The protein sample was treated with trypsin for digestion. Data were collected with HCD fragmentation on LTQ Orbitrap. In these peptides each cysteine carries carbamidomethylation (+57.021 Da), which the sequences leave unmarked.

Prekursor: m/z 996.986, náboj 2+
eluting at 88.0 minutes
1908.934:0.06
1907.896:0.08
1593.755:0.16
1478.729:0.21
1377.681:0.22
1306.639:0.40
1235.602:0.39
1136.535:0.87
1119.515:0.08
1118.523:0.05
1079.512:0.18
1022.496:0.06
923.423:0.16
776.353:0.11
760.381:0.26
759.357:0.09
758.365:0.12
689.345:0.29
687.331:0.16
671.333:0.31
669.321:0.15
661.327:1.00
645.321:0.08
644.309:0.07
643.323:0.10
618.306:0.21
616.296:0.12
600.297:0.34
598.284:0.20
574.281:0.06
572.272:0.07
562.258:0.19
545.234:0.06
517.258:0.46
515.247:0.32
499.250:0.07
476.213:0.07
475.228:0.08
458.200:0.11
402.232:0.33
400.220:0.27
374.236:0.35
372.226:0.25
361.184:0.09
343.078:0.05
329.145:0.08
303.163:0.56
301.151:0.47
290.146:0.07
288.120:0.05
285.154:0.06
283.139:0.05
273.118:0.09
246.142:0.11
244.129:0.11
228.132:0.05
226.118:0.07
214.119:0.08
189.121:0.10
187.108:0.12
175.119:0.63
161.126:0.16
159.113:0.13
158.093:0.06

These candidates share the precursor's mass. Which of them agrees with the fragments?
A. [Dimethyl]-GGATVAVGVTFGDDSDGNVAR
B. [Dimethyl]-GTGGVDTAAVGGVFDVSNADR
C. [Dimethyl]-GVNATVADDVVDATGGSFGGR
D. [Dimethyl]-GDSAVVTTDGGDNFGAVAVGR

Answer: B
Tally of matched b and y ions: 3 for A, 27 for B, 2 for C and 3 for D.

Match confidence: fairly confident
Ions assigned: 158.093: y(1)-NH3+, 159.113: a(2)+, 175.119: y(1)+, 187.108: b(2)+, 214.119: internal GGV, 226.118: b(3)-H2O+, 228.132: internal AVG, 244.129: b(3)+, 273.118: y(2)-NH3+, 283.139: b(4)-H2O+, 285.154: internal AVGG, 288.120: internal DTA, 290.146: y(2)+, 301.151: b(4)+, 329.145: internal GGVD, 361.184: y(3)+, 372.226: a(5)+, 400.220: b(5)+, 458.200: y(4)-NH3+, 475.228: y(4)+, 515.247: b(6)+, 545.234: y(5)-NH3+, 562.258: y(5)+, 598.284: b(7)-H2O+, 616.296: b(7)+, 618.306: y(12)++, 643.323: y(6)-H2O+, 661.327: y(6)+, 669.321: b(8)-H2O+, 687.331: b(8)+, 689.345: y(14)++, 758.365: b(9)+, 776.353: y(7)+, 923.423: y(8)+, 1022.496: y(9)+, 1079.512: y(10)+, 1118.523: y(11)-H2O+, 1119.515: y(11)-NH3+, 1136.535: y(11)+, 1235.602: y(12)+, 1306.639: y(13)+, 1377.681: y(14)+, 1478.729: y(15)+, 1593.755: y(16)+, 1907.896: y(20)+